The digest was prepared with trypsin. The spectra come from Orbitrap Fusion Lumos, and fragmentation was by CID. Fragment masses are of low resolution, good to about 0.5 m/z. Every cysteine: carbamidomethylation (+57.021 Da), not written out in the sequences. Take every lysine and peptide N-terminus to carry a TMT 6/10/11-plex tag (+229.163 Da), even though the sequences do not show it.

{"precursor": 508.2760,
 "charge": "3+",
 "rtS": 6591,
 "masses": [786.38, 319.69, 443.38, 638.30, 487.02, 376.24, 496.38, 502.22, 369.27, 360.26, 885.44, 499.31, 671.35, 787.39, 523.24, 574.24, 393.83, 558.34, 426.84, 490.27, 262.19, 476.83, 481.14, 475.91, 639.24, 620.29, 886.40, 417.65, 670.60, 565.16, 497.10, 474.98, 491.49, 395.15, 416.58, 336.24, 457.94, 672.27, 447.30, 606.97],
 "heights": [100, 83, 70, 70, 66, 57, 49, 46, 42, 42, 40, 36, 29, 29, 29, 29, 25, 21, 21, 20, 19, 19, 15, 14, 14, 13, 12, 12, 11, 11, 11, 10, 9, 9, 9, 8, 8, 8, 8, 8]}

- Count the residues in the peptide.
  9 residues in total.

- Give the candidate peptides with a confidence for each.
  AQELDVDM(+15.99)K
Match probability: 99%

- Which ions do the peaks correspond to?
  262.19 y2 2+, 319.69 y3 2+, 336.24 b4 2+, 369.27 y4 2+, 376.24 y1, 393.83 b5 2+, 417.65 y5-H2O 2+, 426.84 y5 2+, 443.38 b6 2+, 502.22 precursor-H2O 3+, 523.24 y2, 558.34 b3, 574.24 b8 2+, 620.29 y3-H2O, 638.30 y3, 639.24 y3 M+1, 671.35 b4, 672.27 b4 M+1, 786.38 b5, 787.39 b5 M+1, 885.44 b6, 886.40 b6 M+1